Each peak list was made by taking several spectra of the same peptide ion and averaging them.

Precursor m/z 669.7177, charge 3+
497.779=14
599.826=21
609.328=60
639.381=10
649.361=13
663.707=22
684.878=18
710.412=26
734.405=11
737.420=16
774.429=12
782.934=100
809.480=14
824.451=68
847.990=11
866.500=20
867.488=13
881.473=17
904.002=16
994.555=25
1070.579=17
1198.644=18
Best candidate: VTNKPVAVGFGISKPEHVK [very high]
Molecular formula: C92H151N25O25
Share of listed intensity explained: 95%
Bond coverage: 13 of 18
Source protein: Indole-3-glycerol phosphate lyase, chloroplastic (BX1, P42390)
Peak assignments: 497.779 -> y9 2+; 599.826 -> y11 2+; 609.328 -> y5; 639.381 -> b6; 649.361 -> y12 2+; 663.707 -> prec-H2O 3+; 684.878 -> y13 2+; 710.412 -> b7; 734.405 -> y14 2+; 737.420 -> y6; 774.429 -> y15-NH3 2+; 782.934 -> y15 2+; 809.480 -> b8; 824.451 -> y7; 866.500 -> b9; 881.473 -> b17 2+; 904.002 -> y17 2+; 994.555 -> y9; 1070.579 -> b11; 1198.644 -> y11

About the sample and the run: Species: Zea mays. Fragmentation method: CID.